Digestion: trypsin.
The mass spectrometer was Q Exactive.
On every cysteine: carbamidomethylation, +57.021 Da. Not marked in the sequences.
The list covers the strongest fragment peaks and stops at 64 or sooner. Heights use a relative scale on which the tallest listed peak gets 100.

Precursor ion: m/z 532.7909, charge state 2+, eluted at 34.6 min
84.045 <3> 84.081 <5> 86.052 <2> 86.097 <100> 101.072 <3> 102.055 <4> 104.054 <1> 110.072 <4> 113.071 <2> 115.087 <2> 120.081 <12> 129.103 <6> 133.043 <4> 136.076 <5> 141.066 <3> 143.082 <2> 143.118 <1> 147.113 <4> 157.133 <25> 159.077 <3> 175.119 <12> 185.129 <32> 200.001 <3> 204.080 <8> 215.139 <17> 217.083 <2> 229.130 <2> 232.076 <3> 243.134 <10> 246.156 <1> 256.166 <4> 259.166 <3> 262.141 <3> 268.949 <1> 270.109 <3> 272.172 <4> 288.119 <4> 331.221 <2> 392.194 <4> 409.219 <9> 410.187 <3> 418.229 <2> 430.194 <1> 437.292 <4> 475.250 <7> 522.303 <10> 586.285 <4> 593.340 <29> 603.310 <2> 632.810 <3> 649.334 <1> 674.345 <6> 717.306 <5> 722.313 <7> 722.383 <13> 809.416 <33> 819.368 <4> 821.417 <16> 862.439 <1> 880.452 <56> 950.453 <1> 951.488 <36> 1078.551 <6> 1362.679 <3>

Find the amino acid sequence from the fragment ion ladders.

Converting the precursor at m/z 532.7909 (2+) to neutral mass gives 1063.567 Da.

y ions in order from the C-terminus, measured from water plus a proton (19.018):
y1 175.119: +156.101 = R
y2 246.156: +71.037 = A
y3 409.219: +163.063 = Y
y4 522.303: +113.084 = L/I
y5 593.340: +71.037 = A
y6 722.383: +129.043 = E
y7 809.416: +87.033 = S
y8 880.452: +71.036 = A
y9 951.488: +71.036 = A
Subtract the last y ion from the whole peptide (MH+): 113.09 = L/I

For the b series, read from the N-terminus and start from a proton (1.007):
b2 185.129: +184.122 = a gap that may be A + L/I (this step gives no order)
b3 256.166: +71.037 = A

We match the spectrum to IAASEAIYAR, calculated mass 1063.566 Da. The mass differences alone cannot distinguish L from I.

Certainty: 0.99
Annotated peaks: 86.097 imm(L/I), 880.452 y8, 951.488 y9, 809.416 y7, 185.129 b2, 593.340 y5, 157.133 a2, 722.383 y6, 175.119 y1, 522.303 y4, 409.219 y3, 136.076 imm(Y), 288.119 internal-ASE, 392.194 y3-NH3, 102.055 imm(E), 256.166 b3, 270.109 internal-ASE-H2O, 84.045 imm(E-H2O), 159.077 internal-AS, 141.066 internal-AS-H2O, 115.087 internal-AA-CO, 217.083 internal-SE, 143.082 internal-AA, 229.130 y2-NH3, 246.156 y2, 862.439 y8-H2O
Further peaks fit a co-eluting peptide: IEFAQGGVDK, charge 2, m/z 532.28; its peaks: 147.113 y1, 243.134 b2, 262.141 y2, 418.229 y4, 475.250 y5, 603.310 y6, 674.345 y7, 821.417 y8, 950.453 y9